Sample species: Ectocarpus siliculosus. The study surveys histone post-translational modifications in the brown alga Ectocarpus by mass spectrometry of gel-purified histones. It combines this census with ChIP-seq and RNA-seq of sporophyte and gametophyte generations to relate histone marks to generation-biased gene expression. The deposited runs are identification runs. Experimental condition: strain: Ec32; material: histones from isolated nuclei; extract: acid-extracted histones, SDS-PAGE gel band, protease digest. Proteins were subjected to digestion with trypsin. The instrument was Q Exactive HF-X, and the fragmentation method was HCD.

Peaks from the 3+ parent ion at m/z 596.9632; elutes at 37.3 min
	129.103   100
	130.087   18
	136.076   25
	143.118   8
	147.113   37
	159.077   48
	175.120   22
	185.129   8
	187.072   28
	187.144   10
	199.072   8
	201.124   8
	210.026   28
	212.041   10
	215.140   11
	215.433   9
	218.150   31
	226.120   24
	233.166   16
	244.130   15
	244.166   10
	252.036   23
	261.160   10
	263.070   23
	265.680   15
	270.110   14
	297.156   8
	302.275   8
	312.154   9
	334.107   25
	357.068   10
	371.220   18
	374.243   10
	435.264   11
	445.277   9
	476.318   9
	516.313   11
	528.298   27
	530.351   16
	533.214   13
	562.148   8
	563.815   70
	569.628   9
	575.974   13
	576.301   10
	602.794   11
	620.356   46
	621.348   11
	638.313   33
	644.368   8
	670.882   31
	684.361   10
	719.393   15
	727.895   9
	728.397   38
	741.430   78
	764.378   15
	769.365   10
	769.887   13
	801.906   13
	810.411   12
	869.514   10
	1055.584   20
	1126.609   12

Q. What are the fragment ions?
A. y1-H2O (129.103) | y1-NH3 (130.087) | y1 (147.113) | a2 (159.077) | int. LA (185.129) | b2 (187.072) | int. TL-CO (187.144) | y2-NH3 (201.124) | int. TL (215.140) | y2 (218.150) | int. PQ (226.120) | int. DK (244.130) | int. M[Oxidation]N[Deamidated] (263.070) | b3-CH4SO (270.110) | int. PQA (297.156) | b3 (334.107) | y8(2+) (371.220) | y4 (374.243) | y9(2+) (435.264) | y5 (445.277) | y6 (516.313) | y11(2+) (528.298) | y12(2+) (563.815) | y13(2+) (620.356) | y7 (644.368) | y14(2+) (670.882) | y15-H2O(2+) (719.393) | y15(2+) (728.397) | y8 (741.430) | y16(2+) (801.906) | y9 (869.514) | y11 (1055.584) | y12 (1126.609)

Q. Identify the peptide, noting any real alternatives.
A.
#1 DAM[Oxidation]N[Deamidated]TLAADKPQAAGVAK | secure